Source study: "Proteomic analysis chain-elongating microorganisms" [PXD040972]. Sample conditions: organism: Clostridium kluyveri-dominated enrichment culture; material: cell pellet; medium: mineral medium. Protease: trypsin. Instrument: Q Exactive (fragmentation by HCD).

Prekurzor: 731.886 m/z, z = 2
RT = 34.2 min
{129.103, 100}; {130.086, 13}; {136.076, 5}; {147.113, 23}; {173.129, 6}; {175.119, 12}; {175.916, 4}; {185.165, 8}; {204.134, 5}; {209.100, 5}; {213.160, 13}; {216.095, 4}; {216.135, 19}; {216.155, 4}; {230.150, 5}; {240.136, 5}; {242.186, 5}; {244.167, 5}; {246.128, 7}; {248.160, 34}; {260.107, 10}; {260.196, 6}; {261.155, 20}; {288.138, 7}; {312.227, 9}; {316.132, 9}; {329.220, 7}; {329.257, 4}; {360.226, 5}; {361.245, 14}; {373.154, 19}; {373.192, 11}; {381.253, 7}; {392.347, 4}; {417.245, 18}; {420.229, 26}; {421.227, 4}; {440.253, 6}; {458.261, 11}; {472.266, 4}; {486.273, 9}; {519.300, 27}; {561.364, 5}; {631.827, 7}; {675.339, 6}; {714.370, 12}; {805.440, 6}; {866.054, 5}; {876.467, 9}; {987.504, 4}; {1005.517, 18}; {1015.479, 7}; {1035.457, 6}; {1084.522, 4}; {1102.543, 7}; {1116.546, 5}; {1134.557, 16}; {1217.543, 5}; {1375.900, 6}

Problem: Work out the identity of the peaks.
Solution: {"y1 +K": 147.113, "y2 +T": 248.160, "y3 +I": 361.245, "y5 +TV": 561.364, "y7 +ED": 805.440, "y8 +A": 876.467, "y9 +E": 1005.517, "y10 +E": 1134.557, "y11++ +K": 631.827, "y12++ +S": 675.339, "b3 +LSK": 329.220, "b4 +E": 458.261, "b10": 1102.543, "y1-H2O": 129.103, "y1-NH3": 130.086, "y2-H2O": 230.150, "y9-H2O": 987.504, "y10-H2O": 1116.546, "b4-H2O": 440.253, "b10-H2O": 1084.522, "a2": 173.129}

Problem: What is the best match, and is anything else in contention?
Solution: LSKEEAEDTVITK (high)

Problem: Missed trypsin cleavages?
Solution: Yes: after K3 (1 in all).

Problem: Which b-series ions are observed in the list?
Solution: b3, b4 and b10.